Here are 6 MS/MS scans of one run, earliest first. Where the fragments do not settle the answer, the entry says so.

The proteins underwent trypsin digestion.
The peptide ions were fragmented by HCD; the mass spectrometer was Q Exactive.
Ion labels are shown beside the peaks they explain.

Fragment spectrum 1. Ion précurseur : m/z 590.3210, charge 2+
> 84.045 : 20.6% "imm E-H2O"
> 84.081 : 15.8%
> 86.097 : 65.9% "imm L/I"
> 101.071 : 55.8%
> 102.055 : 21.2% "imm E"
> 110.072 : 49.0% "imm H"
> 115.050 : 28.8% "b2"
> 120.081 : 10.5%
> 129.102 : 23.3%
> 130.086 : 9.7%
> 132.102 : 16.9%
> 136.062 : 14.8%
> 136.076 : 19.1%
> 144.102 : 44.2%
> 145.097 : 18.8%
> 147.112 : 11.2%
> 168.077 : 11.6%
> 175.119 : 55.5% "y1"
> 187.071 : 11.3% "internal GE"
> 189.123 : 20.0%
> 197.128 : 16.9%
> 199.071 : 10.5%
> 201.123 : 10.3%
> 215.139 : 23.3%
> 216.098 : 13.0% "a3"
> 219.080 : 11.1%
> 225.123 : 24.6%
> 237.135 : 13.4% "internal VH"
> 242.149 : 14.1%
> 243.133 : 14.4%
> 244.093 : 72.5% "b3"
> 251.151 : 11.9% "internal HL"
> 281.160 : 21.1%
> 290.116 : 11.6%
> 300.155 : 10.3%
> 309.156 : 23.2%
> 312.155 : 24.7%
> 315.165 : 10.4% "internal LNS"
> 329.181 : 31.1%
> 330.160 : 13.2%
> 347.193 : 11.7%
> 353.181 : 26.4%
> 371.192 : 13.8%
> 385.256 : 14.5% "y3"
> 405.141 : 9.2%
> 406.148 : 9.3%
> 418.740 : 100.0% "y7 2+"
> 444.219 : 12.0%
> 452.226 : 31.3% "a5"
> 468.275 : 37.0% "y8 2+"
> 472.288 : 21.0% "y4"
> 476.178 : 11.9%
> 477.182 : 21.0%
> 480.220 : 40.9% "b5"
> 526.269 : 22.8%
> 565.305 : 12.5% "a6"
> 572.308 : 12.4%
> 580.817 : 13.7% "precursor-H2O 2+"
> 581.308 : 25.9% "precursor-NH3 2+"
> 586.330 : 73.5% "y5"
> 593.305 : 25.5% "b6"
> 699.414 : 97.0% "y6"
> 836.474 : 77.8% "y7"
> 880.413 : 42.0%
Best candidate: GGEVHLNSPLR at M+1
Probability correct: 99%
Alternative assignments: nothing close
Modified residues: none
Chemical formula: C50H83N17O16

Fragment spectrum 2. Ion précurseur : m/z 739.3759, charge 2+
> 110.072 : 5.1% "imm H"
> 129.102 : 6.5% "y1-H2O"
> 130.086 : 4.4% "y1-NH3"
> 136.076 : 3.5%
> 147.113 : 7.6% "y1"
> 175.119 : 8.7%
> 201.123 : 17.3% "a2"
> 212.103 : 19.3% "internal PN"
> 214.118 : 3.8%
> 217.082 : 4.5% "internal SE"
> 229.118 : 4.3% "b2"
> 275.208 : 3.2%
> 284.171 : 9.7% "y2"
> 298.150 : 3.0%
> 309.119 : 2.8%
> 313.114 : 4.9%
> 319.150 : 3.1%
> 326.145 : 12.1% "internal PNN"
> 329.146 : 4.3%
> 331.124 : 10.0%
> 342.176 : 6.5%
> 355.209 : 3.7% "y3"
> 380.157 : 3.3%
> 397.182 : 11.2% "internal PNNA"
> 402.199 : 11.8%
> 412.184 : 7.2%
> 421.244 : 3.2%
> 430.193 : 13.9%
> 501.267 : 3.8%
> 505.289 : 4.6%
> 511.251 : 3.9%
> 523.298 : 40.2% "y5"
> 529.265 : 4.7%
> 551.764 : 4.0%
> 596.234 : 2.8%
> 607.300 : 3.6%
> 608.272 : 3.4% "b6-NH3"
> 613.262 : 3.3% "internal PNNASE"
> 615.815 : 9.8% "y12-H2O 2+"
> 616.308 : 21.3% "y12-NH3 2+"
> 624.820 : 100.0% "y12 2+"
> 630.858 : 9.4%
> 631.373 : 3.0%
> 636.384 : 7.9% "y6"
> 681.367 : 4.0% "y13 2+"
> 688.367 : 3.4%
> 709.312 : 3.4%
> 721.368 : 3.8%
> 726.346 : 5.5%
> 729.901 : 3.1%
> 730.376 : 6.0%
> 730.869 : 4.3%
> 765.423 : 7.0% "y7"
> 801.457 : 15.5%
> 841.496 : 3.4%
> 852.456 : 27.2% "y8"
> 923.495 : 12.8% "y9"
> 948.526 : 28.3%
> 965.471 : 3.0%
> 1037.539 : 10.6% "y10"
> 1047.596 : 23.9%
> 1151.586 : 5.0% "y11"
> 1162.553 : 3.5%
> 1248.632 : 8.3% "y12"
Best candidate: DLPNNASEIPAAHK at M+1
Probability correct: 99%
Alternative assignments: nothing close
Modified residues: none
Chemical formula: C63H101N19O22

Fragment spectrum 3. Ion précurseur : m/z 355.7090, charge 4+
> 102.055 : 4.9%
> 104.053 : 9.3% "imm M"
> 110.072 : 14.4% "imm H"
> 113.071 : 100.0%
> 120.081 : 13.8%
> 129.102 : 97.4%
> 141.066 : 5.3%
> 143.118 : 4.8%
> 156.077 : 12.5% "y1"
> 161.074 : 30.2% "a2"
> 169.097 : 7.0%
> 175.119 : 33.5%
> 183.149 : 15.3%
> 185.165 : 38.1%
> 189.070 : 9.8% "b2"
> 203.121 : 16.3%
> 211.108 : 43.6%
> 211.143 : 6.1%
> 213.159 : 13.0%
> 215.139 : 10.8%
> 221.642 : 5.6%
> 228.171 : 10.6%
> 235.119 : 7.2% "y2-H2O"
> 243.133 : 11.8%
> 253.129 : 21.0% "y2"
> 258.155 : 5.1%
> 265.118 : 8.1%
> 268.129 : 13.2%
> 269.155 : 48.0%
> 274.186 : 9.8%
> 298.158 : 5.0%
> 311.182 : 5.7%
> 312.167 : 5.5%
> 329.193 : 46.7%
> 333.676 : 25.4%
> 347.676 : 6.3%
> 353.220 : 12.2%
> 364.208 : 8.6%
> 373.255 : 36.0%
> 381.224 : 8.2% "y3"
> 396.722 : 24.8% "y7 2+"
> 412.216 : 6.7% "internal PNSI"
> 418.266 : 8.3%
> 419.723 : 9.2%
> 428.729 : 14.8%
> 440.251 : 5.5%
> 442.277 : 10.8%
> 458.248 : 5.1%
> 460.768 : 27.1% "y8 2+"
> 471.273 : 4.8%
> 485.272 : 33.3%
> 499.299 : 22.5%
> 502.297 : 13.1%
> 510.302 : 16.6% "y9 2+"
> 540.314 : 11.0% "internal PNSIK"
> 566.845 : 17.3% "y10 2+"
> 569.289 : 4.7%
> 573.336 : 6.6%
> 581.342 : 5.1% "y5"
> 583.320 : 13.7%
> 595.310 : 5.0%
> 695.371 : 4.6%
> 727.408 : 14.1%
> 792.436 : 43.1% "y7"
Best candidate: GMVLVKPNSIKPH
Probability correct: 99%
Alternative assignments: nothing close
Modified residues: none
Chemical formula: C64H110N18O16S

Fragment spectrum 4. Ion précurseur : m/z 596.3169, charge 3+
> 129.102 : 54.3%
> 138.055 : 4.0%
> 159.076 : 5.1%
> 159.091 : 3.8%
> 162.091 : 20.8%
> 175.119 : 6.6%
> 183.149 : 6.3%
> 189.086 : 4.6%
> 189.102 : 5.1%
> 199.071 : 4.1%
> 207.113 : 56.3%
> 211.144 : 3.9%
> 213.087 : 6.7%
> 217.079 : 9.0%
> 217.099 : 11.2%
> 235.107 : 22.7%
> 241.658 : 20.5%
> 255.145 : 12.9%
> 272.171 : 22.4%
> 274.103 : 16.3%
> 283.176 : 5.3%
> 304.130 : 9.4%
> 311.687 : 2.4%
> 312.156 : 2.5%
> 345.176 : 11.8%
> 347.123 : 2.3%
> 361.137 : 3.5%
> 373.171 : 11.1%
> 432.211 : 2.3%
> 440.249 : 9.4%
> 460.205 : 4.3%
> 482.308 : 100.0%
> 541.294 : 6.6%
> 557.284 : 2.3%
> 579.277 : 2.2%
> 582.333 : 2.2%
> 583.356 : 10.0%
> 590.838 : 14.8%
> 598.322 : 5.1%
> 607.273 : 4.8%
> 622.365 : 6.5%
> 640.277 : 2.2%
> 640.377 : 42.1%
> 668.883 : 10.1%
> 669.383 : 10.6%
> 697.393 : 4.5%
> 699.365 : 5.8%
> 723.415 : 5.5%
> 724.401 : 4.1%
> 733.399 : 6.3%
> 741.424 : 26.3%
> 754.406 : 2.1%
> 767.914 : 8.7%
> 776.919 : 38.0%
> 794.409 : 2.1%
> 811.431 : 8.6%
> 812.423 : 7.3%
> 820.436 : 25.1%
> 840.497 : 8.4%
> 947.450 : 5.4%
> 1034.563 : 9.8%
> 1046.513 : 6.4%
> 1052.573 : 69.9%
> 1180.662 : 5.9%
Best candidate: not identified

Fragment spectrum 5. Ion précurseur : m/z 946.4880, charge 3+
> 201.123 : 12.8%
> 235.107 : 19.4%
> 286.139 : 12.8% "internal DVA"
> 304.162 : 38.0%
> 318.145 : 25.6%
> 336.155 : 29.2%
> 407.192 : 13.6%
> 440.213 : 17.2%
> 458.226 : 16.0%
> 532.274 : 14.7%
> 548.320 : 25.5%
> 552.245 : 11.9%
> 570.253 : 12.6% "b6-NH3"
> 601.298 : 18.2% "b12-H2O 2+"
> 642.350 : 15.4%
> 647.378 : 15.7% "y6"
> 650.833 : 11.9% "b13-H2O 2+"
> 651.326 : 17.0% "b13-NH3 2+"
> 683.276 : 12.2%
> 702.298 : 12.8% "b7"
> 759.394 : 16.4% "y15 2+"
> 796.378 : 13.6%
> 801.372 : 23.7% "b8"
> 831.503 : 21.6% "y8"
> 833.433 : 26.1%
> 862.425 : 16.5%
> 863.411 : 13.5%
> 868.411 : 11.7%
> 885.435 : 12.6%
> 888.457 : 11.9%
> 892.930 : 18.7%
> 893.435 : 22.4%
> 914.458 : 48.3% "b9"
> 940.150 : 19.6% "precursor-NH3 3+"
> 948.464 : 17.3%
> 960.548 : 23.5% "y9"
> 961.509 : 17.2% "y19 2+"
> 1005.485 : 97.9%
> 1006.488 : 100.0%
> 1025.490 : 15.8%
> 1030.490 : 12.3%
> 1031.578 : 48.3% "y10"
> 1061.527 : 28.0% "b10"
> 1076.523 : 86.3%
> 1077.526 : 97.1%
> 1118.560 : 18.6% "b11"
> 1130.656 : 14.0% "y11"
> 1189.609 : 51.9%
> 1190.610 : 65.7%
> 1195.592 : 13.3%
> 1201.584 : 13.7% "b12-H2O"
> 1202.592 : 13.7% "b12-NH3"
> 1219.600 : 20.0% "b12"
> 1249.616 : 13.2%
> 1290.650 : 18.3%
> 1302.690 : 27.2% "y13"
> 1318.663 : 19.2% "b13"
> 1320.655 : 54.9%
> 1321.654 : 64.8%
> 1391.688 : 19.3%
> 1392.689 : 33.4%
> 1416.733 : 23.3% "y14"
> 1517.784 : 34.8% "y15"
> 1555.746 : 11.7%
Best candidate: KQTGGDDVLFGTVTNGDVAEAIEAATKK at M+2
Probability correct: 99%
Alternative assignments: nothing close
Modified residues: none
Chemical formula: C121H199N33O45

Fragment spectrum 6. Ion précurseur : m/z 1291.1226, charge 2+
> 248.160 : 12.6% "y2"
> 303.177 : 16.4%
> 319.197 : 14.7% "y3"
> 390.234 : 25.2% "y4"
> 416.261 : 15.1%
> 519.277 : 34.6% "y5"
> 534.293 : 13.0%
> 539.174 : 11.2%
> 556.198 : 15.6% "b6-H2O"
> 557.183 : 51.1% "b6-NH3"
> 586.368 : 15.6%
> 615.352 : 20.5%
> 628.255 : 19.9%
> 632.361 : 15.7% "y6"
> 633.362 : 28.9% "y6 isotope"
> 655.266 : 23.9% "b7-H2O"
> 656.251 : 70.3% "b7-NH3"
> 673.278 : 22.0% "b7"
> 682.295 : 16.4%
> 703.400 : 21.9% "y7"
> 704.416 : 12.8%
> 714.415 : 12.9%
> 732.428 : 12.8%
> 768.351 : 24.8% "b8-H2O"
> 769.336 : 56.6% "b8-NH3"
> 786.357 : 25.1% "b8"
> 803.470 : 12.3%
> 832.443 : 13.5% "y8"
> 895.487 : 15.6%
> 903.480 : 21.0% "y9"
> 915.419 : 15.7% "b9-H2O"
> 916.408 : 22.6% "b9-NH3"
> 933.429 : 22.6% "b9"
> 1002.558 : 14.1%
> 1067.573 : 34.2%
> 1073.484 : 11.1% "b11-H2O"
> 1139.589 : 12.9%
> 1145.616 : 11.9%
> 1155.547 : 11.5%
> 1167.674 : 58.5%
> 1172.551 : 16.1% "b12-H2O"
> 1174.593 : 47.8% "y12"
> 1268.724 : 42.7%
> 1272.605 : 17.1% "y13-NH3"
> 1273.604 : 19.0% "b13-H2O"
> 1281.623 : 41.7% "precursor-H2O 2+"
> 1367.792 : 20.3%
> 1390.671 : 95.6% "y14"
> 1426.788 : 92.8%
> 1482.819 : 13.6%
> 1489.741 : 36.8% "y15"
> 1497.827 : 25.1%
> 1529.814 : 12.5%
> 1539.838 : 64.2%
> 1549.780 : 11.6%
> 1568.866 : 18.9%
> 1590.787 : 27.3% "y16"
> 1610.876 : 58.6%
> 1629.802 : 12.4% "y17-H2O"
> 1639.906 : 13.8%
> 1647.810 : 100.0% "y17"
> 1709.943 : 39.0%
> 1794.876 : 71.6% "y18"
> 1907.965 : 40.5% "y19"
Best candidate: QTGGDDVLFGTVTN[Deamidated]GDVAEAIEAATK at M+1
Probability correct: 90%
Alternative assignments: nothing close
Modified residues: deamidation on N14
Chemical formula: C109H174N28O44